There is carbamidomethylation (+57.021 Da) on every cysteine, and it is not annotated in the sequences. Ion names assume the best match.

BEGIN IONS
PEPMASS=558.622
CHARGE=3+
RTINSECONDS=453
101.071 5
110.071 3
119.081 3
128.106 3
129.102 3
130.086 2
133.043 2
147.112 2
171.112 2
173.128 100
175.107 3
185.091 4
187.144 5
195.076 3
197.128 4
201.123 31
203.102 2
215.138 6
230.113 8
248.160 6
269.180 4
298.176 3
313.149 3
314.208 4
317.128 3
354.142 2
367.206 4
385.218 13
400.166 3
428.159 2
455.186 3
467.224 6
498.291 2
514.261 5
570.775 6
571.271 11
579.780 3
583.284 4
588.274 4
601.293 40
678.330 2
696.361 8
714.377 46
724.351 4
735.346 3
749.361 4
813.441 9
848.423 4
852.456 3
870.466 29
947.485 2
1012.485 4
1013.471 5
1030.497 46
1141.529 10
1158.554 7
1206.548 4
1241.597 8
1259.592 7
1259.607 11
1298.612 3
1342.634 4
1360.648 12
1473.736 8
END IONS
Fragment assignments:
* 173.13 = a2
* 1030.50 = y9
* 714.38 = y6
* 601.29 = y5
* 201.12 = b2
* 870.47 = y8
* 385.22 = y3
* 1360.65 = y12
* 571.27 = y10-17^2
* 1259.61 = y11
* 1141.53 = y10-17
* 813.44 = y7
* 1241.60 = y11-18
* 1473.74 = y13
* 230.11 = TQ internal
* 696.36 = y6-18
* 1158.55 = y10
* 215.14 = LT internal
* 570.78 = y10-18^2
* 248.16 = y2
* 467.22 = ISEH internal
* 1013.47 = y9-17
* 514.26 = y4
* 187.14 = LT-28 internal
* 101.07 = Q immonium
* 1342.63 = y12-18
* 367.21 = y3-18
* 1012.49 = y9-18
* 583.28 = y5-18
* 314.21 = b3
* 197.13 = LT-18 internal
* 185.09 = TT-18 internal
* 129.10 = y1-18
* 110.07 = H immonium
* 175.11 = TT-28 internal
* 579.78 = y10^2
* 852.46 = y8-18
* 455.19 = SEHT internal
* 317.13 = CGV internal
* 133.04 = C(cam) immonium
* 203.10 = TT internal
* 130.09 = y1-17
* 498.29 = b5-18
* 354.14 = SEH internal
* 147.11 = y1
Assignment: SLLTTQCGVISEHTK [99%]
PTMs: only the fixed ones
Elemental formula: C70H120N20O25S
Calculated mass: 1672.8454 Da
Backbone bonds with an ion: 13 of 14
Neutral mass: 1672.844 Da
Order not shown by the fragments: S1-L2

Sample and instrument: Conditions of this sample: material: cells. Proteins were cut into peptides with trypsin. These spectra were measured on Orbitrap Fusion Lumos.